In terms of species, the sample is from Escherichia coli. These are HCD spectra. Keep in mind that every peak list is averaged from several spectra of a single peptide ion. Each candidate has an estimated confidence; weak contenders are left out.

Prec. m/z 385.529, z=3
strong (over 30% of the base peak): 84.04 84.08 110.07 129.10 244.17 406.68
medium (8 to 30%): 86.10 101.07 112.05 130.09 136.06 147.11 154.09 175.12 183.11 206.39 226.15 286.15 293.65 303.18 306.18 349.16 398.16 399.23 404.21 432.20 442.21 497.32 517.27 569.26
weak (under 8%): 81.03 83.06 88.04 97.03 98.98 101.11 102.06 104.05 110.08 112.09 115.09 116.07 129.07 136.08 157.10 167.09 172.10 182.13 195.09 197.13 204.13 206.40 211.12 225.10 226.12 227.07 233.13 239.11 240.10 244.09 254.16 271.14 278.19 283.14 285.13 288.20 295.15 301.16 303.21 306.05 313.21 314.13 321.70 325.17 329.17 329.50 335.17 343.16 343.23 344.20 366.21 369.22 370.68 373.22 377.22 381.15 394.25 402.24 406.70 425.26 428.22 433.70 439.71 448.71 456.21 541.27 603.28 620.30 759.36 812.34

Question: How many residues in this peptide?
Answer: The peptide is 10 residues long.

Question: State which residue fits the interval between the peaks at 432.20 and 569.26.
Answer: The spacing comes out at 137.06. That corresponds to histidine (H), residue mass 137.06.

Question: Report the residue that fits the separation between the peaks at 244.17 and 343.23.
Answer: Subtraction gives 99.06, which matches the residue mass of valine (V) (99.07).

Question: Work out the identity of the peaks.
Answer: 84.04 immonium Q-NH3, 84.08 immonium K-NH3, 88.04 immonium D, 101.07 immonium Q, 101.11 immonium K, 104.05 immonium M, 110.07 immonium H, 112.09 immonium R-NH3, 129.10 y1-H2O+, 130.09 y1-NH3+, 147.11 y1+, 226.15 y2-H2O+, 244.17 y2+, 285.13 b5++, 301.16 b3+, 343.16 internal QDV, 343.23 y3+, 349.16 b6++, 381.15 internal HQD, 398.16 b7-NH3++, 404.21 a4+, 406.68 b7++, 432.20 b4+, 456.21 b8++, 541.27 a5+, 569.26 b5+, 812.34 b7+

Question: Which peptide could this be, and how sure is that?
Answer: {"RSGMHQDVPK": 0.99}

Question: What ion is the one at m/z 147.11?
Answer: The signal at m/z 147.11 corresponds to y1+, namely the last residue (K), charge 1+.

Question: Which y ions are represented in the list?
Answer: y1, y2 and y3.

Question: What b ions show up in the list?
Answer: b3, b4, b5, b6, b7 and b8.